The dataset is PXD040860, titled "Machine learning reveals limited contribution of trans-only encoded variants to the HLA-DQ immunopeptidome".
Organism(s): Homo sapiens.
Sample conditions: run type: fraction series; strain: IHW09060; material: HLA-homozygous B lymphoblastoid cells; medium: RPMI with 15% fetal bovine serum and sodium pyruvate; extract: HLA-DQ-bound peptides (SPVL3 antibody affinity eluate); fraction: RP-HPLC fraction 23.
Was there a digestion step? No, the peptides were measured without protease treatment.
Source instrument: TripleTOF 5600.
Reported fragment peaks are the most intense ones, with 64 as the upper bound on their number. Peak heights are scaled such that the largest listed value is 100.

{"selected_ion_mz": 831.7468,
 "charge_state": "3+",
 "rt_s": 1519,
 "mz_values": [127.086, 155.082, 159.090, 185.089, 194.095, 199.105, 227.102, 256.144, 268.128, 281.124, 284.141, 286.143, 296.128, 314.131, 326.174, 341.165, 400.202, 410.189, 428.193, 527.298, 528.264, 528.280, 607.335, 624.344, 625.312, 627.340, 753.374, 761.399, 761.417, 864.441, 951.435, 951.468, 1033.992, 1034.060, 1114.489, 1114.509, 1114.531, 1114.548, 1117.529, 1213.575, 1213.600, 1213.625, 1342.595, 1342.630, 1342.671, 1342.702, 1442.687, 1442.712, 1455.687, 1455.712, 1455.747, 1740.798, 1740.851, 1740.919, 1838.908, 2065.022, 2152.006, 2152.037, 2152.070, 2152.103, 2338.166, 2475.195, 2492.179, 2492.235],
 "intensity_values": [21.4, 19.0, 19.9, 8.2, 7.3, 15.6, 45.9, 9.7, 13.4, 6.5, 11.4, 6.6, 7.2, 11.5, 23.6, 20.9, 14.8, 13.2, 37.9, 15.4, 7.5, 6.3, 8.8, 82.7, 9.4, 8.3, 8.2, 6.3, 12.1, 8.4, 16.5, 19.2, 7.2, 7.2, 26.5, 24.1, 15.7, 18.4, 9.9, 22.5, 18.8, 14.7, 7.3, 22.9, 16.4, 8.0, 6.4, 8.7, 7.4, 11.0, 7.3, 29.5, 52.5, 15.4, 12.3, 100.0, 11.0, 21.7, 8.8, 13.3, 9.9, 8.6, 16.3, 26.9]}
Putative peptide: GPWSPEVPSTLEVYSCHPPRSPA
Estimated confidence: very high, 99%
Calculated mass: 2492.1794 Da; Mass error: +15.7 ppm; Matched intensity: 45%; Bonds covered: 13 of 22; Precursor neutral mass: 2492.219 Da; Residues whose order the peaks leave open: G1-P2, P5-V7, P8-T10, P19-A23
Assigned peaks:
* 624.344 = y_6
* 1740.851 = y_16
* 428.193 = b_4
* 1114.509 = y_10
* 326.174 = int(PEV)
* 1342.630 = y_12
* 1213.575 = y_11
* 127.086 = a_2
* 341.165 = b_3
* 159.090 = W immonium
* 155.082 = b_2
* 951.435 = y_9
* 527.298 = y_5
* 400.202 = a_4
* 268.128 = int(PST-H2O)
* 410.189 = b_4-H2O
* 314.131 = int(SPE)
* 1455.712 = y_13
* 607.335 = y_6-NH3
* 864.441 = y_8
* 627.340 = int(PSTLEV)
* 753.374 = b_7
* 528.264 = int(PSTLE)
* 296.128 = int(SPE-H2O)
* 286.143 = int(PST)
* 761.399 = y_7